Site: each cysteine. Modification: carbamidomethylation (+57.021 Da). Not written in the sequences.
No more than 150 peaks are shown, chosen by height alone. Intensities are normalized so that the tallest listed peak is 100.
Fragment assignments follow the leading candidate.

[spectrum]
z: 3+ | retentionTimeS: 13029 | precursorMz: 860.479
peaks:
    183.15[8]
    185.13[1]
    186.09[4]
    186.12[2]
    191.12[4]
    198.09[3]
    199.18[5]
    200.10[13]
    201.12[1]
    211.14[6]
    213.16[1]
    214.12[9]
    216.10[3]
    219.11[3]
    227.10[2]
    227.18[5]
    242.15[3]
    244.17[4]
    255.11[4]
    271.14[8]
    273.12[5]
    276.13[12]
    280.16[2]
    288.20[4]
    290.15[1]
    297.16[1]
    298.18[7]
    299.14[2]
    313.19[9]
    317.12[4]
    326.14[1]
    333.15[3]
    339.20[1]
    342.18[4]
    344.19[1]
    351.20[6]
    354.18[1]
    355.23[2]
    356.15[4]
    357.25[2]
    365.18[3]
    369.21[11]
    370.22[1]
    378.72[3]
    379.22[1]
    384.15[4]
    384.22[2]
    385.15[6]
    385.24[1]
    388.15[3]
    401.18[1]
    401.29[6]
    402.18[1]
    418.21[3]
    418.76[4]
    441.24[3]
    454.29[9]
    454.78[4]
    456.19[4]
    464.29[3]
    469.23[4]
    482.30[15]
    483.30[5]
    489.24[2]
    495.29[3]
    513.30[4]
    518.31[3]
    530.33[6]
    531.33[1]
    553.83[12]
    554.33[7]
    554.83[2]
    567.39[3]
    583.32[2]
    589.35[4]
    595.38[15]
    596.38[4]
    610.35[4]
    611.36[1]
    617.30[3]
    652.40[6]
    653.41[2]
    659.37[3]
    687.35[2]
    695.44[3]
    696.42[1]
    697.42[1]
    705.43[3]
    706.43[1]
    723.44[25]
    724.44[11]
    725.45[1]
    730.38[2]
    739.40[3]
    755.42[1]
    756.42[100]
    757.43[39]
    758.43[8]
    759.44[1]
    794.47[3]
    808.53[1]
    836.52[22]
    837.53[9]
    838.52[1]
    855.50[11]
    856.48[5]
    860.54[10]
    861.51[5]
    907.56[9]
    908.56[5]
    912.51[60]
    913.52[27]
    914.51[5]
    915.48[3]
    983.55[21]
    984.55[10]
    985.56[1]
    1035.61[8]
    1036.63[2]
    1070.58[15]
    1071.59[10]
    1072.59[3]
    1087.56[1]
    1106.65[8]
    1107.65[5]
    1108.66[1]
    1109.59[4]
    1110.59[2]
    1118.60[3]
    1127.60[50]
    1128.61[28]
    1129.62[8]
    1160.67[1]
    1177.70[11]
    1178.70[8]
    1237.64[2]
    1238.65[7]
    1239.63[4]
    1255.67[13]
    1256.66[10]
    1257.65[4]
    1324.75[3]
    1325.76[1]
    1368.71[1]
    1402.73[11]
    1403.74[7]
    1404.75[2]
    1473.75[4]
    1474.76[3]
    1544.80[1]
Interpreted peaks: 288.20 is y2 | 401.29 is y3 | 530.33 is y4 | 659.37 is y5 | 756.42 is y6 | 378.72 is y6++ | 855.50 is y7 | 912.51 is y8 | 983.55 is y9 | 1070.58 is y10 | 1127.60 is y11 | 1255.67 is y12 | 1402.73 is y13 | 1473.75 is y14 | 1544.80 is y15 | 211.14 is b2 | 298.18 is b3 | 369.21 is b4 | 482.30 is b5 | 595.38 is b6 | 652.40 is b7 | 723.44 is b8 | 836.52 is b9 | 907.56 is b10 | 1035.61 is b11 | 1106.65 is b12 | 1177.70 is b13 | 1324.75 is b14 | 513.30 is y4-NH3 | 739.40 is y6-NH3 | 1109.59 is y11-H2O | 1237.64 is y12-H2O | 1238.65 is y12-NH3 | 280.16 is b3-H2O | 351.20 is b4-H2O | 464.29 is b5-H2O | 705.43 is b8-H2O | 1160.67 is b13-NH3 | 183.15 is a2 | 567.39 is a6 | 695.44 is a8 | 808.53 is a9 | 185.13 is internal AL | 186.09 is internal QG | 191.12 is internal AF-CO | 198.09 is internal GSA-H2O | 199.18 is internal LL-CO | 200.10 is internal AQ | 201.12 is internal LS | 216.10 is internal GSA | 219.11 is internal AF | 227.10 is internal PE | 227.18 is internal LL | 242.15 is internal LGA | 255.11 is internal QGS-H2O | 271.14 is internal AQA | 273.12 is internal QGS | 276.13 is internal FQ | 290.15 is internal AAF | 313.19 is internal IAQ | 333.15 is internal FQG | 342.18 is internal AQAA | 355.23 is internal ALLG | 356.15 is internal PEE | 384.22 is internal AIAQ | 385.24 is internal LSAL | 418.21 is internal QAAF | 469.23 is internal PEEL | 370.22 is b4 iso1 | 379.22 is y6++ iso1 | 483.30 is b5 iso1 | 531.33 is y4 iso1 | 596.38 is b6 iso1 | 653.41 is b7 iso1 | 706.43 is b8-H2O iso1 | 724.44 is b8 iso1 | 725.45 is b8 iso2 | 757.43 is y6 iso1 | 758.43 is y6 iso2 | 759.44 is y6 iso3 | 837.53 is b9 iso1 | 908.56 is b10 iso1 | 913.52 is y8 iso1 | 984.55 is y9 iso1 | 985.56 is y9 iso2 | 1071.59 is y10 iso1 | 1072.59 is y10 iso2 | 1107.65 is b12 iso1 | 1108.66 is b12 iso2 | 1110.59 is y11-H2O iso1 | 1128.61 is y11 iso1 | 1178.70 is b13 iso1 | 1256.66 is y12 iso1 | 1403.74 is y13 iso1 | 1404.75 is y13 iso2 | 1474.76 is y14 iso1
Rank 1: PLSALLGAIAQAAFQGSAGVPEELLR
Estimated confidence: 99%
Molecular formula: C116H191N31O35
Matched intensity: 82%
Measured neutral mass: 2578.415 Da

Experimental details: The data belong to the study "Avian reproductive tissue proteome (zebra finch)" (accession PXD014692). Organism: Taeniopygia guttata. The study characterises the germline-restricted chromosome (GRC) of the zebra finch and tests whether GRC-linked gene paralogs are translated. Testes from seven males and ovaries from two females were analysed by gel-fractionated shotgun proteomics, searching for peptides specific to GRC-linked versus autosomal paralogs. Experimental condition: run type: fraction series; extract: RIPA buffer protein extract, SDS-PAGE in-gel tryptic digest. Digestion enzyme: trypsin. Spectra were recorded on Q Exactive using HCD fragmentation.